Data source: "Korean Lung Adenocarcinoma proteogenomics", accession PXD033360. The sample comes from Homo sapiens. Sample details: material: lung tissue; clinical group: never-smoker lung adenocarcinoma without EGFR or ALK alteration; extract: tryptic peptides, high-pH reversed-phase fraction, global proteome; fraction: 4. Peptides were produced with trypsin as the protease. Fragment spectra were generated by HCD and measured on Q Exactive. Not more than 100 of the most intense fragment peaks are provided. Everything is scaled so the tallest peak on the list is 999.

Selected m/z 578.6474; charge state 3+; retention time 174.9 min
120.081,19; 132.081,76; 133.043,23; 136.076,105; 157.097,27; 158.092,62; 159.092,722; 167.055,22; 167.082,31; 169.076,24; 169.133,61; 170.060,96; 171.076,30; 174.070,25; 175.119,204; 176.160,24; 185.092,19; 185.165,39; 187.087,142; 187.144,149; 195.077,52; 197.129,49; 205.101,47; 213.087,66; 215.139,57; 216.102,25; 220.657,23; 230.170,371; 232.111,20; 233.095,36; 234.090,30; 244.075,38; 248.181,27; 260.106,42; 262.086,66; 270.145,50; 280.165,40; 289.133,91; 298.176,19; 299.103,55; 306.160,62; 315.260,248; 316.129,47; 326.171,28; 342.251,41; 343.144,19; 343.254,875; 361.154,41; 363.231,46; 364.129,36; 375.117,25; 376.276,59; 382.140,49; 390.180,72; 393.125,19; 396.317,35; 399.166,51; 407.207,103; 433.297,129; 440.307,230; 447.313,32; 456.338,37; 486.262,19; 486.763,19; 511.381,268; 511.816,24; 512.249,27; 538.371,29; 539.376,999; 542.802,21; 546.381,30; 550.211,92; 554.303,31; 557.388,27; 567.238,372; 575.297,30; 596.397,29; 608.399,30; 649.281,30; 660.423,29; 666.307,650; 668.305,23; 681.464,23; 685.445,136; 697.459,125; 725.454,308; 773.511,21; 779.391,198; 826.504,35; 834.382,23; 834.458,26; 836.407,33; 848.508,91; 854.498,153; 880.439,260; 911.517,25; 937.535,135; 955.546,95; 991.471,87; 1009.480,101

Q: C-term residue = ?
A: Arginine, written R.

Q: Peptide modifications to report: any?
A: Yes. Modification(s): a TMT 6/10/11-plex tag on the N-terminus and carbamidomethylation on C9.

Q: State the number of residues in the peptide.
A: 12 residues in total.

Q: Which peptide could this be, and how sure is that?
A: {"[TMT6plex]-LPVWETIVC[Carbamidomethyl]TMR": "very strong"}

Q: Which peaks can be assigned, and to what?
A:
539.376  b3
343.254  b1
159.092  Imm-W
666.307  y5
567.238  y4
230.170  tag ion
725.454  b4
511.381  a3
880.439  y7
315.260  a1
440.307  b2
175.119  y1
779.391  y6
854.498  b5
187.144  internal TI-CO
937.535  b6-H2O
697.459  a4
407.207  y3
1009.480  y8
955.546  b6
550.211  y4-NH3
289.133  y2-NH3
991.471  y8-H2O
390.180  y3-NH3
262.086  internal C[Carbamidomethyl]T
306.160  y2
158.092  y1-NH3
169.133  internal PV-CO
215.139  internal TI
197.129  internal PV
205.101  internal TM-CO
316.129  internal WE
260.106  internal VC[Carbamidomethyl]
361.154  internal VC[Carbamidomethyl]T
244.075  internal C[Carbamidomethyl]T-H2O
233.095  internal TM
826.504  a5
234.090  internal C[Carbamidomethyl]T-CO
649.281  y5-NH3
512.249  internal PVWE
375.117  internal C[Carbamidomethyl]TM-H2O
133.043  Imm-C(cam)
232.111  internal VC[Carbamidomethyl]-CO
343.144  internal VC[Carbamidomethyl]T-H2O
393.125  internal C[Carbamidomethyl]TM

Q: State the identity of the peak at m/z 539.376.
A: Peak at m/z 539.376, assigned b3: the first 3 residues (LPV), charge 1+.